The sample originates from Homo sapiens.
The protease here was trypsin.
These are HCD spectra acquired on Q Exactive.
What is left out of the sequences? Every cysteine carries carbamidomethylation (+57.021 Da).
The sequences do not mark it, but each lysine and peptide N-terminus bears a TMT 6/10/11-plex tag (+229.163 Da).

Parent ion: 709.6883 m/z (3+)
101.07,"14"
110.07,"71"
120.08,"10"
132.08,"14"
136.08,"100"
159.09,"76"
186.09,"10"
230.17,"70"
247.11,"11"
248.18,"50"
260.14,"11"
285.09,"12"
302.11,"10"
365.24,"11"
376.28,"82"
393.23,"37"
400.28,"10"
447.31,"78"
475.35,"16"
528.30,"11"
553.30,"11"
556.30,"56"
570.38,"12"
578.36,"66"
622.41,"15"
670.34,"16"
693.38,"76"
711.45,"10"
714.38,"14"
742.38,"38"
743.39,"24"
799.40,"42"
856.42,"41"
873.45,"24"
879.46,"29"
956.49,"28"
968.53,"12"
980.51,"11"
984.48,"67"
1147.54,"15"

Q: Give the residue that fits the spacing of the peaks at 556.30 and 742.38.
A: Spacing 186.08 -> tryptophan (W), residue mass 186.08.

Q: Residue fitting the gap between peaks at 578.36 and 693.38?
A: Here the gap is 115.02, a match for aspartate (D) with its residue mass of 115.03.

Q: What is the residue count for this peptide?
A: It has 13 residues.

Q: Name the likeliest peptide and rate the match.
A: YYWGGQYTWDMAK
Chance of being right: 99%

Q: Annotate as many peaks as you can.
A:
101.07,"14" imm Q
110.07,"71" ?
120.08,"10" ?
132.08,"14" ?
136.08,"100" imm Y
159.09,"76" imm W
186.09,"10" int(GQ)
230.17,"70" cleaved tag
247.11,"11" ?
248.18,"50" ?
260.14,"11" ?
285.09,"12" ?
302.11,"10" int(WD)
365.24,"11" a1+
376.28,"82" y1+
393.23,"37" b1+
400.28,"10" ?
447.31,"78" y2+
475.35,"16" ?
528.30,"11" a2+
553.30,"11" ?
556.30,"56" b2+
570.38,"12" ?
578.36,"66" y3+
622.41,"15" ?
670.34,"16" ?
693.38,"76" y4+
711.45,"10" ?
714.38,"14" a3+
742.38,"38" b3+
743.39,"24" ?
799.40,"42" b4+
856.42,"41" b5+
873.45,"24" ?
879.46,"29" y5+
956.49,"28" a6+
968.53,"12" ?
980.51,"11" y6+
984.48,"67" b6+
1147.54,"15" b7+

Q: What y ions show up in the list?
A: y1, y2, y3, y4, y5 and y6.

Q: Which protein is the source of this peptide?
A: Fibrinogen beta chain (FGB, P02675), residues 446 to 458.

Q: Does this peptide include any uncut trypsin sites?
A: No, none.